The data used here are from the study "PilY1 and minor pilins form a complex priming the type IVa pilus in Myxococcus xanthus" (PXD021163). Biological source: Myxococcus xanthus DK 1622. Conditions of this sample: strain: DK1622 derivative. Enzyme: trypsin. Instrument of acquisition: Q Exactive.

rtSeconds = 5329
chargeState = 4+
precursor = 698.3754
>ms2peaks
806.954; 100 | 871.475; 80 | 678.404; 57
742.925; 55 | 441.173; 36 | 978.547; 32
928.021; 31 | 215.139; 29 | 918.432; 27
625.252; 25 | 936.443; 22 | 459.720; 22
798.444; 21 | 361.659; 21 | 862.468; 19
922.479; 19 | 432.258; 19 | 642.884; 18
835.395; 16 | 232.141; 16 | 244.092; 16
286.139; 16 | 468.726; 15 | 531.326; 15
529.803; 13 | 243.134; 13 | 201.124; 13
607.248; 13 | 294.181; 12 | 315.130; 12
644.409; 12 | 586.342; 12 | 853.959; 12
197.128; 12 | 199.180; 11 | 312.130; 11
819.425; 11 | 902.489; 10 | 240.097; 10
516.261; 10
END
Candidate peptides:
1) SSHEPSPLTLEQEALLREELVSLGR (0.90)
Mods: none
Elemental formula: C120H200N34O42
Precursor error: +5.9 ppm
Backbone bonds with an ion: 18 of 24
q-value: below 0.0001
Taxon: Myxococcus xanthus
Fragment ions: 232.141 (y2) | 432.258 (y4) | 531.326 (y5) | 644.409 (y6) | 902.489 (y8) | 529.803 (y9(2+)) | 586.342 (y10(2+)) | 642.884 (y11(2+)) | 678.404 (y12(2+)) | 742.925 (y13(2+)) | 806.954 (y14(2+)) | 871.475 (y15(2+)) | 928.021 (y16(2+)) | 978.547 (y17(2+)) | 312.130 (b3) | 441.173 (b4) | 625.252 (b6) | 361.659 (b7(2+)) | 835.395 (b8) | 936.443 (b9) | 468.726 (b9(2+)) | 798.444 (y14-NH3(2+)) | 862.468 (y15-H2O(2+)) | 607.248 (b6-H2O) | 918.432 (b9-H2O) | 459.720 (b9-H2O(2+)) | 516.261 (b10-H2O(2+)) | 197.128 (int. LT-H2O) | 201.124 (int. SL) | 215.139 (int. LT) | 243.134 (int. LE)